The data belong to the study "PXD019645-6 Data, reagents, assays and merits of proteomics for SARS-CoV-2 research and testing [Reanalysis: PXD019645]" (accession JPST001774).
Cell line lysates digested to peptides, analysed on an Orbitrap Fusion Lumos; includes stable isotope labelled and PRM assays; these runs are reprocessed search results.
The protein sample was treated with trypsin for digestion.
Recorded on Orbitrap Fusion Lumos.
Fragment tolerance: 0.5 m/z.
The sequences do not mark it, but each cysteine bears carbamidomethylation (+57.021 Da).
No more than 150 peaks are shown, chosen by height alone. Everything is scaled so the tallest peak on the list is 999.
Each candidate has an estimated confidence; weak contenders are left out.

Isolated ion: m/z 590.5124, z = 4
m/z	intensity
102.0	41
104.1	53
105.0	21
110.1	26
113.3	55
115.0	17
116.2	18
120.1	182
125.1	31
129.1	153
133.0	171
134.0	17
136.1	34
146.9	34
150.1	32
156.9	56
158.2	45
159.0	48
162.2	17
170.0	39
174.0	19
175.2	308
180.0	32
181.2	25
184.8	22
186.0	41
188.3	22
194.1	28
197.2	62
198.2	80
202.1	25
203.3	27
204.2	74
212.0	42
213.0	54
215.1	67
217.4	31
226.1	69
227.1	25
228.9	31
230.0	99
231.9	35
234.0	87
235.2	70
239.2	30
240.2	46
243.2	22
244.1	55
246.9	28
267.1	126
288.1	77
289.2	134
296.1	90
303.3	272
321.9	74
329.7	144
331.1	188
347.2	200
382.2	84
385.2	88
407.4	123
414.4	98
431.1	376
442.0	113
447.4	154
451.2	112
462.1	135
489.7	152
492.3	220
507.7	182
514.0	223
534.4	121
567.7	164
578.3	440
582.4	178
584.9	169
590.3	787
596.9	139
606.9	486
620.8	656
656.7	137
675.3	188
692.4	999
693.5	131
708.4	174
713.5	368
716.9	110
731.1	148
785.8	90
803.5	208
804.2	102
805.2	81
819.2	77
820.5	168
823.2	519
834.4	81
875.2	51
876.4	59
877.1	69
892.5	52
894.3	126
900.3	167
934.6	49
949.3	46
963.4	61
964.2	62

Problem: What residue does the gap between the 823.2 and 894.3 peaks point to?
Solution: A gap of 71.1 fits alanine (A), residue mass 71.0.

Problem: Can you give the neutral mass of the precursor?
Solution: The value is 2358.020 Da, the product of (m/z − 1.00728) and 4.

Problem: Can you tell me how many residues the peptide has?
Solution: 19 residues.

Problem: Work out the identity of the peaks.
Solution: 104.1 Imm-M, 120.1 Imm-F, 129.1 a1+, 136.1 Imm-Y, 175.2 y1+, 289.2 b4++, 303.3 y2+, 431.1 y3+, 578.3 y4+, 620.8 b10++, 656.7 b11++, 675.3 y5-NH3+, 692.4 y5+, 693.5 y5+ iso1, 708.4 b5+, 713.5 b12++, 803.5 y6-NH3+, 820.5 y6+, 823.2 b6+, 834.4 b14++, 894.3 b7+, 934.6 y7+

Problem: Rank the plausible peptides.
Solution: RKEYMDACGEANNQNFQQR (99%)